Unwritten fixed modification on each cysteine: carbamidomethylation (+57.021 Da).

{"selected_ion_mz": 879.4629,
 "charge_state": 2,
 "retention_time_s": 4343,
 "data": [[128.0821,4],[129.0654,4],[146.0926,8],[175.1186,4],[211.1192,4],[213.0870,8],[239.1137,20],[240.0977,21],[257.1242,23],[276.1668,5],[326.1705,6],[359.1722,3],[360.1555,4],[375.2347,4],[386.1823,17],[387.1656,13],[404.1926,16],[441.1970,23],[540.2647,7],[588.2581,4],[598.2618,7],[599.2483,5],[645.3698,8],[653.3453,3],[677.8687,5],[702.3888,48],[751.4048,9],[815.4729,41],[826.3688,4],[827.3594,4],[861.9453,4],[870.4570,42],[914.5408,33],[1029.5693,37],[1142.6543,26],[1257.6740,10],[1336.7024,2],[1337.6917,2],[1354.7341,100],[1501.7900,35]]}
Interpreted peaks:
  175.1186 y_1
  213.0870 PD internal
  239.1137 b_2-H2O
  240.0977 b_2-NH3
  257.1242 b_2
  276.1668 y_2
  326.1705 PDL internal
  360.1555 FPD internal
  375.2347 y_3
  386.1823 b_3-H2O
  387.1656 b_3-NH3
  404.1926 b_3
  441.1970 PDLD internal
  540.2647 PDLDV internal
  598.2618 b_5-H2O
  599.2483 b_5-NH3
  645.3698 y_6
  653.3453 PDLDVI internal
  677.8687 y_13^2
  702.3888 y_7
  751.4048 y_14^2
  815.4729 y_8
  826.3688 b_7-H2O
  827.3594 b_7-NH3
  870.4570 prec-H2O^2
  914.5408 y_9
  1029.5693 y_10
  1142.6543 y_11
  1257.6740 y_12
  1354.7341 y_13
  1501.7900 y_14
Candidates, best first:
#1 QQFPDLDVIGGNVVTR (almost certain)
PTMs: none
Chemical formula: C77H124N22O25
Matched intensity: 94%
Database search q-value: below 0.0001
From protein: Inosine-5'-monophosphate dehydrogenase (SMACR_02848, A0A8S8ZTT4)
Taxon: Sordaria macrospora
Residues whose order the peaks leave open: G11-V13

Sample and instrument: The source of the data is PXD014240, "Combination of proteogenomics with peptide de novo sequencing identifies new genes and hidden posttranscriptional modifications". The origin of the sample is Sordaria macrospora. Sample details: strain: R19027 (wild type); genotype: wild type; genome: PRJNA391581; material: mycelium; time: 7 days; medium: BMM liquid medium; method: trypsin digestion, pH 8. Digest: trypsin.